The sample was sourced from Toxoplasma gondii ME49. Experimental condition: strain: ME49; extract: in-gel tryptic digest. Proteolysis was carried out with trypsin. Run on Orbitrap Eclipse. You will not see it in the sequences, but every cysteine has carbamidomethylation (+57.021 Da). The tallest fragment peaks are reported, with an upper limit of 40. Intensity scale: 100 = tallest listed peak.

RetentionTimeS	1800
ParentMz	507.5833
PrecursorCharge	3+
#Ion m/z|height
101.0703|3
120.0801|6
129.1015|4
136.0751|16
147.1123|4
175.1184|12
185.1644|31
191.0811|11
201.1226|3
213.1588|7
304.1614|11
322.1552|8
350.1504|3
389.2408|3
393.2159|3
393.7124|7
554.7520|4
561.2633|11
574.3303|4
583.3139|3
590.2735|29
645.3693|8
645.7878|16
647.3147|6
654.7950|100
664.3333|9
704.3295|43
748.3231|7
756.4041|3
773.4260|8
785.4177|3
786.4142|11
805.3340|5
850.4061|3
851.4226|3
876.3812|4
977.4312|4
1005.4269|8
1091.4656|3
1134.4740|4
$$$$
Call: LVEAFREDQEER
Match confidence: very high, 99%
Molecular formula: C64H101N19O24
Calculated mass: 1519.7267 Da
Precursor mass error: +0.9 ppm
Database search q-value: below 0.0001
Protein: CCR4-Not complex component, Not1 protein (TGME49_291140, S8F3L0)
Location: 1770-1781
Neutral mass: 1519.728 Da
Identified fragments: 101.0703 (Q immonium) | 120.0801 (F immonium) | 175.1184 (y1) | 185.1644 (a2) | 213.1588 (b2) | 304.1614 (y2) | 554.7520 (y8(2+)) | 561.2633 (y4) | 590.2735 (y9(2+)) | 645.7878 (y10-H2O(2+)) | 654.7950 (y10(2+)) | 704.3295 (y11(2+)) | 805.3340 (y6)